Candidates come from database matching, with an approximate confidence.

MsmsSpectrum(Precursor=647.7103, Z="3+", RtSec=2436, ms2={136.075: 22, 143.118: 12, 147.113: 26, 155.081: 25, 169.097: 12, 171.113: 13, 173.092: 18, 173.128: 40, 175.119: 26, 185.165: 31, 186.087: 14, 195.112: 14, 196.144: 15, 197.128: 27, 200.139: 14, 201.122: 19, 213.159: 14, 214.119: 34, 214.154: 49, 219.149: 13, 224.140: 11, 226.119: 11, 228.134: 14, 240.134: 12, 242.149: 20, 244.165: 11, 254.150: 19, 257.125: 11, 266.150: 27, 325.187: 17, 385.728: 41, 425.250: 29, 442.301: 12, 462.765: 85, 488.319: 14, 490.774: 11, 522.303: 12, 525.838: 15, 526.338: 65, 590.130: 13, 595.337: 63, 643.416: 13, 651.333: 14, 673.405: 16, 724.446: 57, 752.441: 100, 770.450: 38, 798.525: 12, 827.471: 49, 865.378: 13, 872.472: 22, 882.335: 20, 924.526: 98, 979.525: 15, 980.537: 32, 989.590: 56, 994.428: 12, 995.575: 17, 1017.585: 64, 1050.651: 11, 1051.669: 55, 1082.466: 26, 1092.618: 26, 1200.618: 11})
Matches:
  LQSRPAVPPAPGPGQVTLR (prob. 0.90)
Mods: none
Theoretical neutral mass: 1940.0956 Da
Share of listed intensity explained: 63%
Source protein: Synaptic vesicle membrane protein VAT-1 homolog (Vat1, Q3MIE4)
Residues: 75-93
Neutral mass: 1940.109 Da
Order not shown by the fragments: L1-Q2, S3-V7, P9-A10, G14-Q15, V16-L18
Ion assignments:
ion	m/z
b7	752.44
y9	924.53
y9++	462.77
b10	1017.59
y12++	595.34
a7	724.45
a10	989.59
y8	827.47
a2	214.15
y7++	385.73
int. VT-CO	173.13
y7	770.45
b8++	425.25
int. VP	197.13
int. PPA	266.15
y11	1092.62
y1	175.12
int. PG	155.08
b2	242.15
int. VT	201.12
y6	673.41
int. QV	228.13
int. PP	195.11
int. GQ	186.09
int. QV-CO	200.14
y4	488.32
int. AV	171.11
int. AV-CO	143.12
int. PA	169.10
int. APG	226.12
b2-H2O	224.14

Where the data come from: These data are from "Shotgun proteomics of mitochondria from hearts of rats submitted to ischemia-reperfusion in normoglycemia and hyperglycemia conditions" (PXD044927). In terms of species, the sample is from Rattus norvegicus. Conditions of this sample: material: cardiac mitochondria; treatment: ex vivo ischemia-reperfusion; medium: hyperglycemic Krebs-Henseleit buffer. The peptides result from digestion with trypsin. The instrument was Q Exactive HF.